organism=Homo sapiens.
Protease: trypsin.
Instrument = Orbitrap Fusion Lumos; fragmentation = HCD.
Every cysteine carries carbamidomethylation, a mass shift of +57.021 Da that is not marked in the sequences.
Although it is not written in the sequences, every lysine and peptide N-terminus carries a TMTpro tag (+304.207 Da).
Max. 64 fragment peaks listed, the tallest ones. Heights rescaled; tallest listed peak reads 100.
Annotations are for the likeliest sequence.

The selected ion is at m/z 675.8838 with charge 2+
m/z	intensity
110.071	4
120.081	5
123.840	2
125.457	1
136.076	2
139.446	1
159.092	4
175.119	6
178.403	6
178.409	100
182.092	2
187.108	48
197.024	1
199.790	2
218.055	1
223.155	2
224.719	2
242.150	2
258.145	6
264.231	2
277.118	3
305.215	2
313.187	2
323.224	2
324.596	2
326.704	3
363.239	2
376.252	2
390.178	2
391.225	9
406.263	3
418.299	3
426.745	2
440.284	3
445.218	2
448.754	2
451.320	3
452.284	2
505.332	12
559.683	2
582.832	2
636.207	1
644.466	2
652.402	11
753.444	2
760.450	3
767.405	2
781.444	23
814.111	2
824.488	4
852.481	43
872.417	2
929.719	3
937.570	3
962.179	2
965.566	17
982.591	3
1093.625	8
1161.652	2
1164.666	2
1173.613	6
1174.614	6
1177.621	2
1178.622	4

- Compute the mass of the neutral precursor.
  The neutral mass is 1349.753 Da, from (m/z − 1.00728) × 2.

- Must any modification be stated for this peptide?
  No modifications to list.

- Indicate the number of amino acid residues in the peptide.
  10 amino acid residues.

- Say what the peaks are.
  y2 187.108 | y3 258.145 | b1 406.263 | b2 505.332 | b3 652.402 | b4 781.444 | b5 852.481 | b6 965.566 | b7 1093.625 | b8 1164.666 | a4 753.444 | a5 824.488 | a6 937.570 | internal LQ 242.150 | internal FE 277.118 | internal ALQ 313.187 | imm F 120.081 | tag ion 305.215

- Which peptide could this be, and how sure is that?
  TVFEALQAPA
Certainty: very strong